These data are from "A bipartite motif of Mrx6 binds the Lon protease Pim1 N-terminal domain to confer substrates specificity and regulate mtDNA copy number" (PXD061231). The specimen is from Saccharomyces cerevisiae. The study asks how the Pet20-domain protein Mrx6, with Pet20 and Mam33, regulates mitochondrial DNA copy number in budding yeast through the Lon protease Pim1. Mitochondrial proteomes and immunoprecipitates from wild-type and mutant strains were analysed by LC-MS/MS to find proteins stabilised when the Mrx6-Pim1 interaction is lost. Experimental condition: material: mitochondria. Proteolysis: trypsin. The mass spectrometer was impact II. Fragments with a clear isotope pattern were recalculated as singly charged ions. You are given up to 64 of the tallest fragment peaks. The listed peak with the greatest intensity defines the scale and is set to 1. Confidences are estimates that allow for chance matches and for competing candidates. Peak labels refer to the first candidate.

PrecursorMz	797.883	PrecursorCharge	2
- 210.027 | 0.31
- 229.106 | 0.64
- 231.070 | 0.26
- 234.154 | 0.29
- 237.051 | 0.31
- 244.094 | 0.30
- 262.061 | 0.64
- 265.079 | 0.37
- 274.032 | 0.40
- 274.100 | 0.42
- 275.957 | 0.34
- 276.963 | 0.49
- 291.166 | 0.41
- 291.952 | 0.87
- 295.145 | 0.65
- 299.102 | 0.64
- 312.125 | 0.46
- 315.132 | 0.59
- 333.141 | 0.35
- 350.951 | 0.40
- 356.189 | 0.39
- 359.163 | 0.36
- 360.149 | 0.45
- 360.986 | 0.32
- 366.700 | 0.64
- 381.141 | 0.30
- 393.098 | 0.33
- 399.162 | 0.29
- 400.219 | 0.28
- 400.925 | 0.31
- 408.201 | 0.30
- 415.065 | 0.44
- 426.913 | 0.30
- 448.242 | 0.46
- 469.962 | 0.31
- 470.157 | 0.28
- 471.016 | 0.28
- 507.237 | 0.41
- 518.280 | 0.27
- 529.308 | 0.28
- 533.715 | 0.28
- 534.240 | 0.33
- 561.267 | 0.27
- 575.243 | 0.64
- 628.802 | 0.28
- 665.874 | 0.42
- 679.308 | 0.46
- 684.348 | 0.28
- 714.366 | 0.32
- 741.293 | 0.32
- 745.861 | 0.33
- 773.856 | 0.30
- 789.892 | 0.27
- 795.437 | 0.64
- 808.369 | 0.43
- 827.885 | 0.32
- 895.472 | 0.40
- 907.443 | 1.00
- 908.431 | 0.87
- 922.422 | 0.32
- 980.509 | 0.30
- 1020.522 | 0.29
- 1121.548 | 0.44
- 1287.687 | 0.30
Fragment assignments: 291.166 is y3 +GSK; 507.237 is y5 +TD; 808.369 is y8 +EAT; 907.443 is y9 +V; 1020.522 is y10 +I; 1121.548 is y11 +T; 360.149 is b4; 575.243 is b6 +NT; 745.861 is y15-NH3++
Match: SASNNTIVEATTDGSK
Conf.: 0.90
Modified residues: none; Formula: C63H107N19O29; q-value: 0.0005; Taxon: Saccharomyces cerevisiae; Residues the ladder does not order: S1-N4, E9-T11, T12-D13, G14-K16